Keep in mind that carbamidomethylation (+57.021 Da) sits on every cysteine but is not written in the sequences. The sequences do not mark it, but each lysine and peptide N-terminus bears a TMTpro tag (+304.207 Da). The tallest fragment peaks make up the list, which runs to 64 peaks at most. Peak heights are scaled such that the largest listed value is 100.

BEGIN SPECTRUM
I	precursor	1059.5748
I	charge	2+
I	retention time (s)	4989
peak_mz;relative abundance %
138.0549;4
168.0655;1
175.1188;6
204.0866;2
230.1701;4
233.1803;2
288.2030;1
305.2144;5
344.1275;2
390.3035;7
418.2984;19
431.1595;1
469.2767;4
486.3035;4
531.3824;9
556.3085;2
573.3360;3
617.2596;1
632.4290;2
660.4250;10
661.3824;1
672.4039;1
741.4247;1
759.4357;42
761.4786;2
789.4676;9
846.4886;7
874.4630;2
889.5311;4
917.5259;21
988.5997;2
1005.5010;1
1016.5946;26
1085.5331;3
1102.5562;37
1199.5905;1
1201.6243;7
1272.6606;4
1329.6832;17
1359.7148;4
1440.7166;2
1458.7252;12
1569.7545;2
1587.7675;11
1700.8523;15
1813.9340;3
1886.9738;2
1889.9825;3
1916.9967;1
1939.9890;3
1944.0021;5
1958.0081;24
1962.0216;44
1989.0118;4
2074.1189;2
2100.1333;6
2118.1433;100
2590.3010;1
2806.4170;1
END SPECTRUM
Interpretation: LLEEGAVPMDSVSPTLR
Reliability: almost certain, 99%
Other contenders: none found
Mods: only the fixed ones | Molecular formula: C86[13C]7H157N21[15N]2O30S | Calculated monoisotopic mass: 2117.1363 Da | Precursor error: -0.6 ppm | Bonds covered: 15 of 16
Peak assignments: 175.12 = y(1) | 288.20 = y(2) | 305.21 = cleaved tag | 344.13 = int PMD | 390.30 = a(1) | 418.30 = b(1) | 431.16 = int PMDS | 469.28 = y(4)-17 | 486.30 = y(4) | 531.38 = b(2) | 556.31 = y(5)-17 | 573.34 = y(5) | 617.26 = int PMDSVS | 632.43 = a(3) | 660.43 = b(3) | 672.40 = y(6) | 741.42 = y(7)-18 | 759.44 = y(7) | 789.47 = b(4) | 846.49 = b(5) | 874.46 = y(8) | 889.53 = a(6) | 917.53 = b(6) | 988.60 = a(7) | 1005.50 = y(9) | 1016.59 = b(7) | 1085.53 = y(10)-17 | 1102.56 = y(10) | 1201.62 = y(11) | 1272.66 = y(12) | 1329.68 = y(13) | 1359.71 = b(10) | 1440.72 = y(14)-18 | 1458.73 = y(14) | 1569.75 = y(15)-18 | 1587.77 = y(15) | 1700.85 = y(16) | 2118.14 = p

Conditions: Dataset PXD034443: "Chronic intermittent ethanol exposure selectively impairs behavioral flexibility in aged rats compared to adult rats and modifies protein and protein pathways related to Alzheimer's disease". Sample species: Rattus norvegicus. Experimental condition: material: hippocampus; time: young adult (8 weeks old at start); tmt mix: ethanol gavage and water gavage rats; fraction: 21. Proteolytic enzyme: trypsin. The experiment used Q Exactive HF as its mass spectrometer.